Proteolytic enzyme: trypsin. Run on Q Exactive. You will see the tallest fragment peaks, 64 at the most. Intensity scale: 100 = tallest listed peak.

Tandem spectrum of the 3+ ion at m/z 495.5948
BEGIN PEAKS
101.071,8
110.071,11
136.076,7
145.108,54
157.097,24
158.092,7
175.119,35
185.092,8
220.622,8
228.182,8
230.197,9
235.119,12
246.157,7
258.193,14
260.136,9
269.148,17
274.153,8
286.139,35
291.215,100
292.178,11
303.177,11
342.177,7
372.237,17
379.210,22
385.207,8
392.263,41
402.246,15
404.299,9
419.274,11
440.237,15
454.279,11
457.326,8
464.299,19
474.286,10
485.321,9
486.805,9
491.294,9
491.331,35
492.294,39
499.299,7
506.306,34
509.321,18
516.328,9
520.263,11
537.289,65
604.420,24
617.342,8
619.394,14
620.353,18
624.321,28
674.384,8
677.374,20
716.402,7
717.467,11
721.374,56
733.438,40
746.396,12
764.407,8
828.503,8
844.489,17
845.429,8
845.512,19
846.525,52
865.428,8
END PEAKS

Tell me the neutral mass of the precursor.
With 1.00728 as the proton mass, (m/z − 1.00728) × 3 = 1483.763 Da.

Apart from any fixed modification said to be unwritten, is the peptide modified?
Yes. To be listed: an iTRAQ 4-plex tag on the N-terminus.

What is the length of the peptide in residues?
12 residues in total.

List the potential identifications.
{"[iTRAQ4plex]-FSLQGSPSPHQR": 0.99}

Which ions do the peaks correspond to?
101.071 (imm. Q), 110.071 (imm. H), 145.108 (whole tag), 158.092 (y(1)-NH3), 175.119 (y(1)), 220.622 (y(3)++), 269.148 (y(4)++), 292.178 (b(1)), 303.177 (y(2)), 379.210 (b(2)), 440.237 (y(3)), 464.299 (a(3)), 474.286 (b(3)-H2O), 492.294 (b(3)), 520.263 (y(4)-NH3), 537.289 (y(4)), 620.353 (b(4)), 624.321 (y(5)), 677.374 (b(5)), 721.374 (y(6)), 746.396 (b(6)-H2O), 764.407 (b(6)), 865.428 (y(8))

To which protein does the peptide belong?
Sperm head and tail associated protein (Nsun4, C4P6S0), residues 145 to 156.

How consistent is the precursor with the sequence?
The error is -1.9 ppm, given a calculated m/z of 495.5957.

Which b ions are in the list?
b1, b2, b3, b4, b5 and b6.